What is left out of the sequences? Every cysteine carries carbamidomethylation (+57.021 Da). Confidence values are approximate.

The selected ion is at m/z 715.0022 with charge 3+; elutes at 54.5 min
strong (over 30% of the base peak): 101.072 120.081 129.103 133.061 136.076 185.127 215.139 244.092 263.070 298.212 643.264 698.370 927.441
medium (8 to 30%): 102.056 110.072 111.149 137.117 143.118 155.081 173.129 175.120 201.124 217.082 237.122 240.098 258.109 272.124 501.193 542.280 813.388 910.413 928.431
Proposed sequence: DQQEAALVDM[Oxidation]VNDGVEDLR[Label:13C(6)15N(4)] (firm, 99%)
Modified residues: oxidation on M10 and a heavy SILAC label on R19
Chemical formula: C80[13C]6H141N21[15N]4O36S
Theoretical neutral mass: 2141.9774 Da
Precursor mass error: +3.4 ppm
Backbone bonds with an ion: 8 of 18
Measured neutral mass: 2141.985 Da
Fragment matches: [(298.212, "y2"), (927.441, "y8"), (698.370, "y6"), (185.127, "y1"), (244.092, "b2"), (101.072, "Imm-Q"), (263.070, "int. DM[Oxidation]"), (643.264, "b6"), (542.280, "y4"), (910.413, "y8-NH3"), (102.056, "Imm-E"), (258.109, "int. QE"), (240.098, "int. QE-H2O"), (501.193, "b4"), (272.124, "int. EAA")]

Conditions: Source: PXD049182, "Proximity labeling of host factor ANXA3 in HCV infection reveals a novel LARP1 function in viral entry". Sample conditions: organism: Homo sapiens; hepatitis C virus; strain: Huh7.5; material: cell lysate streptavidin pull-down; extract: biotinylated proteins, streptavidin enrichment, in-gel trypsin digest. The proteins had been digested by trypsin. The peptide ions were fragmented by HCD; the mass spectrometer was Q Exactive.